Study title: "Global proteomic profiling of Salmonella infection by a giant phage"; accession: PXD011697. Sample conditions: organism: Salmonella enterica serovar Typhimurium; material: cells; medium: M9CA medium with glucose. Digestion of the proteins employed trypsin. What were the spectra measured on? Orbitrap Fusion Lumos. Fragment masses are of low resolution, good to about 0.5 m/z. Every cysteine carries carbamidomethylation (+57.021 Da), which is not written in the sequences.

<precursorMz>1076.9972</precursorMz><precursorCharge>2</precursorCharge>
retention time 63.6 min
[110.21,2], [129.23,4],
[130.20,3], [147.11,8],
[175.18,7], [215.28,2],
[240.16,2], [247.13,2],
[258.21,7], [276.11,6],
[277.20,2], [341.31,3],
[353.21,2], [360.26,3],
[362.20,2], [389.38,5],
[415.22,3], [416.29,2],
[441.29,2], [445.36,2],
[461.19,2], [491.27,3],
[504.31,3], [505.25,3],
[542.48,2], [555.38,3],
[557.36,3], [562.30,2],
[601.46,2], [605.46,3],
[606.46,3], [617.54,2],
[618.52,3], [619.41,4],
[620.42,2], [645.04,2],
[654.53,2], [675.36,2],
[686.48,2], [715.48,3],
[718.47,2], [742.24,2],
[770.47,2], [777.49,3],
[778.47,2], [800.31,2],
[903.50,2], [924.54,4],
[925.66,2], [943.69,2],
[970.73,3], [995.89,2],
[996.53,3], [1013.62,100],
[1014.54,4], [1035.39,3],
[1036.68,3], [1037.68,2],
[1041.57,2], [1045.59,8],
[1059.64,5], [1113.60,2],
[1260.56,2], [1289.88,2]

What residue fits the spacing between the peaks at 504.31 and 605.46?
A residue mass of 101.05, that of threonine (T), matches the observed gap of 101.15.

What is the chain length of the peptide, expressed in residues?
The peptide has 18 residues.

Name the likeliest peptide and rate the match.
1. VDM[Oxidation]EQVM[Oxidation]NHLFATTDLEK: confident

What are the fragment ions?
y1 147.11
y2 276.11
y3 389.38
y4 504.31
y5 605.46
y7 777.49
y8 924.54
y11++ 645.04
b3 362.20
b4 491.27
b5 619.41
y1-H2O 129.23
y2-H2O 258.21
b5-H2O 601.46
Imm-H 110.21
b5 iso1 620.42
y8 iso1 925.66

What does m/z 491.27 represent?
For m/z 491.27, the assignment is b4: the first 4 residues (VDME), charge 1+.

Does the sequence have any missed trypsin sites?
No missed sites.